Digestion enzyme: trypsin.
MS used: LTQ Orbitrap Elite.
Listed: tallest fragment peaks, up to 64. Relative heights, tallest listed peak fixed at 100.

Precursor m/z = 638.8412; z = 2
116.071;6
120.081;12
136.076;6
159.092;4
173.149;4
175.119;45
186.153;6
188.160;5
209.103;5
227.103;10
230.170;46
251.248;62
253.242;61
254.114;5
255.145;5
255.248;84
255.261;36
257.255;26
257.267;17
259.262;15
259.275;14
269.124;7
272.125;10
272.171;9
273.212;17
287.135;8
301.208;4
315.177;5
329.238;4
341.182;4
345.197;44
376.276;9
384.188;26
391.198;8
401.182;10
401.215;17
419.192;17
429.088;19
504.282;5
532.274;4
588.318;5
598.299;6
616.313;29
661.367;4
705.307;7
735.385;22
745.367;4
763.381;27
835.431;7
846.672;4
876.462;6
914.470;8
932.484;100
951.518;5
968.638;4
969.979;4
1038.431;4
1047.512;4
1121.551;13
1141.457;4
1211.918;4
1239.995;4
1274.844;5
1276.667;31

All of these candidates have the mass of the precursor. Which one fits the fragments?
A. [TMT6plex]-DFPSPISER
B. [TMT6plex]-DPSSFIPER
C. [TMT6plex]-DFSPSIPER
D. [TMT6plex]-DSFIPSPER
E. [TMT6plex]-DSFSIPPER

The answer is B, [TMT6plex]-DPSSFIPER. Matched fragment ions of the b and y series: 5 for A, 9 for B, 6 for C, 5 for D and 5 for E.

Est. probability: 99%
Peak labels: 120.081 (immonium F) | 175.119 (y1) | 230.170 (tag ion) | 254.114 (internal-PSS-18) | 272.125 (internal-PSS) | 287.135 (y2-17) | 345.197 (b1) | 384.188 (y3-17) | 401.215 (y3) | 419.192 (internal-PSSF) | 532.274 (internal-PSSFI) | 588.318 (a4) | 598.299 (b4-18) | 616.313 (b4) | 661.367 (y5) | 735.385 (a5) | 745.367 (b5-18) | 763.381 (b5) | 835.431 (y7) | 876.462 (b6) | 914.470 (y8-18) | 932.484 (y8) | 1276.667 (prec)